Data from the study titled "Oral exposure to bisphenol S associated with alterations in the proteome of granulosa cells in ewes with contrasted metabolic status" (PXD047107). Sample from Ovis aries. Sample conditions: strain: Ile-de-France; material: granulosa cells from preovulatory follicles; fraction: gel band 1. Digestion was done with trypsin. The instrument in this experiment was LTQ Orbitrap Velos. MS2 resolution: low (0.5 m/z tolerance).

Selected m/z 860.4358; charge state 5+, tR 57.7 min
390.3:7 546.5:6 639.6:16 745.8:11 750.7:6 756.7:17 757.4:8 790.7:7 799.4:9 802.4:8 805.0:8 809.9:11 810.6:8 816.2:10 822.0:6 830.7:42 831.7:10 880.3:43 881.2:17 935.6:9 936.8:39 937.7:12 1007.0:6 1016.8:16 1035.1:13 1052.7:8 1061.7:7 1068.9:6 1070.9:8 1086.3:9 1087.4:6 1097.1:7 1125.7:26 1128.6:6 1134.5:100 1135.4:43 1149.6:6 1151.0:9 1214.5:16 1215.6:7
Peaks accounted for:
  546.5 b10(2+)
  639.6 b12(2+)
  745.8 b14(2+)
  756.7 y19(3+)
  799.4 y13(2+)
  809.9 y20(3+)
  830.7 b16(2+)
  880.3 b17(2+)
  936.8 b18(2+)
  1016.8 b19(2+)
  1035.1 y17(2+)
  1134.5 y19(2+)
  1214.5 y20(2+)
First choice: KPPDADGC(+57.02)LHADPDLGVLC(+57.02)PTGC(+71.04)QLQDTLVKQERPVRK (doubtful)
Precursor neutral mass: 4297.143 Da